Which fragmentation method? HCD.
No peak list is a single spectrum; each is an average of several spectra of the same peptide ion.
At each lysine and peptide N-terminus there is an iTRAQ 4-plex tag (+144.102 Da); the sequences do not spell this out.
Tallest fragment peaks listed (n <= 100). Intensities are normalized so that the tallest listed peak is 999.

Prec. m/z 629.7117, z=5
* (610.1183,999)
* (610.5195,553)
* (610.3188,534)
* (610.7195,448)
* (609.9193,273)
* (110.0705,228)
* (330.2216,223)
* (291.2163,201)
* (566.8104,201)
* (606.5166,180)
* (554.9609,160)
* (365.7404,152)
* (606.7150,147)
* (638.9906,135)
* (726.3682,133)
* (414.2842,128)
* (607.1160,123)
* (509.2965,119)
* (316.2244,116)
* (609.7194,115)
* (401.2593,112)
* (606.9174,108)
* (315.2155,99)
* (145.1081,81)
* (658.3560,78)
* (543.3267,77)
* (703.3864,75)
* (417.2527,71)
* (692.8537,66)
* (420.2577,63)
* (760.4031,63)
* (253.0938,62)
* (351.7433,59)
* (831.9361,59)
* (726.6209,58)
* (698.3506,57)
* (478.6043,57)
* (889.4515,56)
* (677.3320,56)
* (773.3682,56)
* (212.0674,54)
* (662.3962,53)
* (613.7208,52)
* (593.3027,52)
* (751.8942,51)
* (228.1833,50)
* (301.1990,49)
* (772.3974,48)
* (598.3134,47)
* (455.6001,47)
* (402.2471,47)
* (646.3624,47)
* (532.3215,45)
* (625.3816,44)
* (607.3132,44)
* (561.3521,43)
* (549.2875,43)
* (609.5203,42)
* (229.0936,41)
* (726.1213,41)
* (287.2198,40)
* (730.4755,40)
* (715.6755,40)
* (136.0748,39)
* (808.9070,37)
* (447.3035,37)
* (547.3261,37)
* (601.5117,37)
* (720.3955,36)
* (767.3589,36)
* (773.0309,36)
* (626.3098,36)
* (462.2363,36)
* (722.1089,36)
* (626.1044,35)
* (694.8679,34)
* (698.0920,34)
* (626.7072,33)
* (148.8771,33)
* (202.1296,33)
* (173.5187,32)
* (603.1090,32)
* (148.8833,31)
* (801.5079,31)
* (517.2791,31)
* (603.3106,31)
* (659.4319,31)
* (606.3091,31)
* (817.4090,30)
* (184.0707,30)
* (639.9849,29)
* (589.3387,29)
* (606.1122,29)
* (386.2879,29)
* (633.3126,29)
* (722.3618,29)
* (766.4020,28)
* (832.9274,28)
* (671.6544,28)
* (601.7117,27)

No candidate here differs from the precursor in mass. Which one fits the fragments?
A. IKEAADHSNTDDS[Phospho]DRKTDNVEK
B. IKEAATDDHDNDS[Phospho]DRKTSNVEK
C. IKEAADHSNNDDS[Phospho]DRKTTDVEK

Answer: B

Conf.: 0.85
Alternative assignments: IKEAATDDHDNDSDRKT[Phospho]SNVEK (prob. 0.10); IKEAATDDHDNDSDRKTS[Phospho]NVEK (prob. 0.05)
Peak identities under the best match: 291.2163 y1; 420.2577 y2; 720.3955 y5; 547.3261 y7(2+); 625.3816 y8(2+); 417.2527 y8(3+); 455.6001 y9(3+); 766.4020 y10(2+); 671.6544 y14(3+); 659.4319 b3; 330.2216 b3(2+); 730.4755 b4; 365.7404 b4(2+); 801.5079 b5; 401.2593 b5(2+); 509.2965 b7(2+); 566.8104 b8(2+); 692.8537 b10(2+); 462.2363 b10(3+); 402.2471 y2-18; 703.3864 y5-17; 831.9361 y12-98(2+); 889.4515 y13-98(2+); 610.1183 parent-98(5+); 626.1044 parent-18(5+); 626.3098 parent-17(5+); 110.0705 immonium H; 145.1081 tag ion; 610.3188 parent-98(5+)+i; 610.5195 parent-98(5+)+2i; 610.7195 parent-98(5+)+3i